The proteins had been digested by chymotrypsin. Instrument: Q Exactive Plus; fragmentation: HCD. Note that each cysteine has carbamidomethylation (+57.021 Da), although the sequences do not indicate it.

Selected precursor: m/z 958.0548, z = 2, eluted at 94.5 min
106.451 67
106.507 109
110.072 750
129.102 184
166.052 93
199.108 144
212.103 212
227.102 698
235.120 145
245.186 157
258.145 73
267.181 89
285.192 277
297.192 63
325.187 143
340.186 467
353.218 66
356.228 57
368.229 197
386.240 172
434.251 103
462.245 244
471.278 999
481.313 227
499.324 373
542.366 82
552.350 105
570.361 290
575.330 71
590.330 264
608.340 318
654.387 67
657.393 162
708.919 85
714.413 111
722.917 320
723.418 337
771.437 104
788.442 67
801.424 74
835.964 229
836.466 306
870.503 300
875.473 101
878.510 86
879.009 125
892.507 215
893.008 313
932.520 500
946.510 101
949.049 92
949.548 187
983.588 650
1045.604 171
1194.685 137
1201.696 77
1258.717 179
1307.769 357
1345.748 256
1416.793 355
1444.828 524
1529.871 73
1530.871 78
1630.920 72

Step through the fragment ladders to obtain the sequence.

The 2+ precursor ion, m/z 958.0548, has neutral mass 1914.095 Da.

Reading the y ions from the C-terminus, with water plus a proton (19.018) as the start:
y2 245.186: +226.168 = perhaps L/I + L/I
y4 471.278: +226.092 = a gap, perhaps E + P
y5 608.340: +137.062 = H
y? 932.520: +324.180 = an unread stretch
y? 1045.604: +113.084 = L/I
y? 1201.696: +156.092 = a gap, perhaps R, or G + V
y? 1258.717: +57.021 = G
y? 1345.748: +87.031 = S
y? 1416.793: +71.045 = A
y? 1529.871: +113.078 = L/I
y? 1630.920: +101.049 = T
Gap from the last y ion to MH+: 284.18 = a gap, perhaps K + R

b ions read from the N-terminal end; the starting point is a proton (1.007):
b? 285.192: +284.185 = a gap, perhaps K + R
b? 386.240: +101.048 = T
b? 499.324: +113.084 = L/I
b? 570.361: +71.037 = A
b? 657.393: +87.032 = S
b? 714.413: +57.020 = G
b? 771.437: +57.024 = G
b? 870.503: +99.066 = V
b? 983.588: +113.085 = L/I
b? 1194.685: +211.097 = a gap, perhaps N + P
b? 1307.769: +113.084 = L/I
b? 1444.828: +137.059 = H

Result: <gap 284.185>TLASGGVL<gap 211.097>LH<gap 226.092><gap 226.168>, incomplete where a mass is shown. L stands for leucine or isoleucine, which have the same mass.

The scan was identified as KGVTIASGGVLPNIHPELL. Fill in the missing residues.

The gap of 284.185 is KGV, calculated 284.185.
The gap of 211.097 is PN, calculated 211.096.
The gap of 226.092 is PE, calculated 226.095.
The gap of 226.168 is LL, calculated 226.168.
The whole peptide comes to 1914.094 Da, against 1914.095 measured.

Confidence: firm
Explained peaks:
110.072  immonium H
199.108  PE-CO internal
212.103  PN internal
227.102  PE internal
235.120  HP internal
245.186  y2
258.145  GVT internal
267.181  b3-H2O
285.192  b3
325.187  LPN internal
340.186  PEL internal
368.229  b4-H2O
386.240  b4
462.245  PNIH internal
471.278  y4
481.313  b5-H2O
499.324  b5
542.366  a6
552.350  b6-H2O
570.361  b6
590.330  y5-H2O
608.340  y5
654.387  b14++
657.393  b7
714.413  b8
722.917  b15++
723.418  b15++ M+1
771.437  b9
835.964  b17++
836.466  b17++ M+1
870.503  b10
892.507  b18++
893.008  b18++ M+1
932.520  y8
949.049  precursor-H2O++
949.548  precursor-NH3++
983.588  b11
1045.604  y9
1194.685  b13
1201.696  y11
1258.717  y12
1307.769  b14
1345.748  y13
1416.793  y14
1444.828  b15
1529.871  y15
1530.871  y15 M+1
1630.920  y16